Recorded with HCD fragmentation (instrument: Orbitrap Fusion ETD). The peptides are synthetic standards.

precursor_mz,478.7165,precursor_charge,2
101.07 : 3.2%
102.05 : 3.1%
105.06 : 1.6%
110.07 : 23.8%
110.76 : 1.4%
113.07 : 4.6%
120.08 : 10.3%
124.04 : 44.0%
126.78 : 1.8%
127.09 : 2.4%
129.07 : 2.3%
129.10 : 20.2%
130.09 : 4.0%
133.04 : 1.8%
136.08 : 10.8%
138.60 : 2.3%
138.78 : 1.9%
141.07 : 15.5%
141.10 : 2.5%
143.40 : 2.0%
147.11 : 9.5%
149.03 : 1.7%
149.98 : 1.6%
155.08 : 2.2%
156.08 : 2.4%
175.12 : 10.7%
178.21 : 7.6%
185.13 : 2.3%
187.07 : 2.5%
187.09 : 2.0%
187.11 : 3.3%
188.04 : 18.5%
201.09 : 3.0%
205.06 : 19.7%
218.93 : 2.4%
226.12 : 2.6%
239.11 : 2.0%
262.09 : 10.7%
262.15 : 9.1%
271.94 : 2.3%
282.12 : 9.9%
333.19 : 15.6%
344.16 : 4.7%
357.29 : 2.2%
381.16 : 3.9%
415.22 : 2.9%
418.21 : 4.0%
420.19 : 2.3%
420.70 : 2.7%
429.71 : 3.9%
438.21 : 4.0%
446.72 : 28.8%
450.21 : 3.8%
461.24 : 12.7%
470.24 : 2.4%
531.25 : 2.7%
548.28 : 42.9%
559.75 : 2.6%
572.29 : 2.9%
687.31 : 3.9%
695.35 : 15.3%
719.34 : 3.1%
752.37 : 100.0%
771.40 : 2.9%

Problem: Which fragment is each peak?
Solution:
mz,ion
752.37,y7
548.28,y5
446.72,parent-CH4SO²⁺
205.06,b2
333.19,y3
141.07,b2-CH4SO
695.35,y6
461.24,y4
175.12,y1
262.09,b3
120.08,Imm-F
262.15,y2
418.21,y8-CH4SO²⁺
450.21,y8²⁺
101.07,Imm-Q
531.25,y5-NH3
420.19,int. GFSQ

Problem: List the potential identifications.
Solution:
1) GM[Oxidation]GFSQASR (secure, 99%)

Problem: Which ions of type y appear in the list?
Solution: y1, y2, y3, y4, y5, y6, y7 and y8.